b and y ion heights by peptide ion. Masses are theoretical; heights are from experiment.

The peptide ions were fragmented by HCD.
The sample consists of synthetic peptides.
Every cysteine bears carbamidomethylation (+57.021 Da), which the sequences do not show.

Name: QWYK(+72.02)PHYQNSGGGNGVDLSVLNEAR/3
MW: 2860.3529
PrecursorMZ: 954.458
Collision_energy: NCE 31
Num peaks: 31
175.119 503 y1
246.156 260 y2
315.145 270 b2
351.201 54 y6^2
375.199 24 y3
388.192 97 b5^2
451.259 101 y8^2
478.208 133 b3
489.242 317 y4
602.326 672 y5
678.325 160 b4
701.394 141 y6
729.371 13 y15^2
788.426 480 y7
845.374 35 b14^2
901.510 584 y8
975.469 69 y19^2
980.932 224 b17^2
1016.537 999 y9
1075.500 227 b7
1080.990 79 b19^2
1092.525 401 y21^2
1115.605 144 y10
1172.627 212 y11
1203.558 60 b8
1274.115 140 y23^2
1286.670 38 y12
1317.601 33 b9
1367.154 119 y24^2
1575.698 23 b13
1658.809 85 y17

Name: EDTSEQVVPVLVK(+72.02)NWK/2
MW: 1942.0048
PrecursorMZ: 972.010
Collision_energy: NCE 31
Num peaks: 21
147.113 95 y1
245.077 23 b2
333.192 33 y2
346.124 90 b3
447.235 48 y3
562.199 20 b5
647.351 121 y4
690.258 126 b6
746.420 104 y5
789.326 155 b7
799.451 999 y13^2
859.504 38 y6
888.395 59 b8
907.488 19 y15^2
1055.625 758 y8
1154.693 205 y9
1197.600 20 b11
1253.762 110 y10
1296.668 12 b12
1381.820 9 y11
1496.784 45 b13

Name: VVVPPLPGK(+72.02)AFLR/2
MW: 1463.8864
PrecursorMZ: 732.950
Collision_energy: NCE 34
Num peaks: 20
175.119 76 y1
199.144 403 b2
288.203 57 y2
298.213 28 b3
395.265 9 b4
430.753 244 y7^2
435.271 10 y3
487.295 35 y8^2
506.309 18 y4
535.821 58 y9^2
584.348 999 y10^2
605.402 4 b6
706.425 11 y5
763.446 43 y6
860.499 665 y7
973.583 95 y8
1030.630 12 b10
1070.636 401 y9
1167.688 580 y10
1266.757 40 y11

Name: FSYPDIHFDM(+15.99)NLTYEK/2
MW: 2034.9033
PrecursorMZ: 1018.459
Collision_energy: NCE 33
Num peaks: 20
147.113 999 y1
235.108 337 b2
276.155 249 y2
398.171 208 b3
439.219 688 y3
540.266 466 y4
653.350 118 y5
657.295 268 y10^2
713.837 125 y11^2
767.393 231 y6
771.351 139 y12^2
799.353 231 b13^2
819.877 544 y13^2
860.394 263 b7
914.429 292 y7
1007.462 112 b8
1029.456 171 y8
1176.524 480 y9
1313.583 260 y10
1638.747 151 y13

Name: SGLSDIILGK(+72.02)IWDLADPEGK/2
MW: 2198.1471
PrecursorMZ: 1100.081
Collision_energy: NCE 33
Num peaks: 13
145.061 112 b2
147.113 799 y1
204.134 440 y2
258.145 598 b3
345.177 190 b4
430.230 999 y4
460.204 265 b5
573.288 335 b6
616.294 169 y6
686.372 197 b7
729.378 288 y7
844.405 192 y8
1355.757 278 b12

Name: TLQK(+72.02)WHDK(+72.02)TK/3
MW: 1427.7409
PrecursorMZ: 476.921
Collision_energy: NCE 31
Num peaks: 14
147.113 999 y1
215.139 394 b2
248.160 110 y2
433.730 52 b6^2
443.725 68 y6^2
448.277 185 y3
543.314 111 b4
543.783 237 y7^2
563.304 159 y4
607.812 235 y8^2
664.354 242 y9^2
700.362 191 y5
886.442 220 y6
1086.558 26 y7

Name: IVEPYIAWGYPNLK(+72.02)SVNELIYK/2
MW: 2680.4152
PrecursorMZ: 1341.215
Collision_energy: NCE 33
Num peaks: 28
147.113 75 y1
213.160 284 b2
310.176 283 y2
342.202 126 b3
423.260 128 y3
439.255 75 b4
536.344 123 y4
602.318 207 b5
665.387 93 y5
715.403 135 b6
779.430 337 y6
786.440 106 b7
878.498 140 y7
948.499 11 y15^2
965.530 428 y8
972.519 49 b8
1029.540 83 b9
1040.559 16 y17^2
1165.646 203 y9
1170.617 21 y19^2
1192.604 49 b10
1278.730 88 y10
1392.773 62 y11
1489.826 999 y12
1652.889 132 y13
1709.911 379 y14
1895.990 162 y15
1967.027 150 y16